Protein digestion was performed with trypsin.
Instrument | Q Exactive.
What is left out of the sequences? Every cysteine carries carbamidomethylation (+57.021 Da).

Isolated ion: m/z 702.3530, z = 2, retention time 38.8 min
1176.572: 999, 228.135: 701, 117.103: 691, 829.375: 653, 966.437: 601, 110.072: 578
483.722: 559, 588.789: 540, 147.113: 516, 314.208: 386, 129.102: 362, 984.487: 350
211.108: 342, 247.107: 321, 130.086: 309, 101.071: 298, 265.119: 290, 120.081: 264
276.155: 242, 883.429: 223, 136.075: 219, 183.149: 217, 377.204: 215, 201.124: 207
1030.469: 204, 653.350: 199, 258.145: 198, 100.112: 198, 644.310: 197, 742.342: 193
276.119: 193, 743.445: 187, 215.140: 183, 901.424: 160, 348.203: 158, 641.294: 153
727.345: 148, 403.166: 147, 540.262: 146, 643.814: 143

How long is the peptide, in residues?
It contains 12 residues.

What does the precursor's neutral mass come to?
Evaluating 2 × (m/z − 1.00728) gives 1402.691 Da.

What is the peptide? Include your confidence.
1. VQPLHSTSMFEK | 99%

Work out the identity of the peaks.
| m/z | ion |
|---|---|
| 101.071 | Imm-Q |
| 110.072 | Imm-H |
| 120.081 | Imm-F |
| 129.102 | y1-H2O |
| 130.086 | y1-NH3 |
| 147.113 | y1 |
| 211.108 | b2-NH3 |
| 228.135 | b2 |
| 258.145 | y2-H2O |
| 276.119 | internal-STS |
| 276.155 | y2 |
| 348.203 | internal-PLH |
| 483.722 | y8^2 |
| 540.262 | y9^2 |
| 588.789 | y10^2 |
| 641.294 | y5 |
| 643.814 | y11-H2O^2 |
| 644.310 | y11-NH3^2 |
| 742.342 | y6 |
| 829.375 | y7 |
| 966.437 | y8 |
| 1176.572 | y10 |

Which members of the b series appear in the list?
b2.

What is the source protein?
Ferredoxin--NADP reductase (yumC, A0AAP3YHF4), residues 320 to 331 (shared; other genes: 1).

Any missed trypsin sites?
Zero missed sites.

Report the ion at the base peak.
The ion y10 accounts for m/z 1176.572: the last 10 residues (PLHSTSMFEK), charge 1+.